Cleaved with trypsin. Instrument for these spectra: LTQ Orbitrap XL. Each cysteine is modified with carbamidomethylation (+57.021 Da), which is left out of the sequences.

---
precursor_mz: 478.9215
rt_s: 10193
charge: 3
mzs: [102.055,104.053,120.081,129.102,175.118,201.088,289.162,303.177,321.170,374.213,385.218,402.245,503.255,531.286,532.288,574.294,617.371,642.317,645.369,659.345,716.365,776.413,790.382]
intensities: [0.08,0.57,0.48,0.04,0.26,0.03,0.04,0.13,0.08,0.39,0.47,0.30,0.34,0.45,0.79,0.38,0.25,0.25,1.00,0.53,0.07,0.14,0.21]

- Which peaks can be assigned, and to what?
  m/z 102.055: immonium E
m/z 104.053: immonium M
m/z 120.081: immonium F
m/z 175.118: y1
m/z 289.162: y2
m/z 321.170: y5-H2O++
m/z 385.218: b3
m/z 402.245: y3
m/z 531.286: y4
m/z 532.288: b4
m/z 617.371: a5
m/z 642.317: y5-NH3
m/z 645.369: b5
m/z 659.345: y5
m/z 776.413: b6
m/z 790.382: y6

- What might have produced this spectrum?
  - RLDFLMQELNR | 99%
Likely interfering peptide: MGFALAEAAAEAGAR, charge 3, m/z 479.24; its peaks: y3 303.177, y4 374.213, y5 503.255, y6 574.294, y8 716.365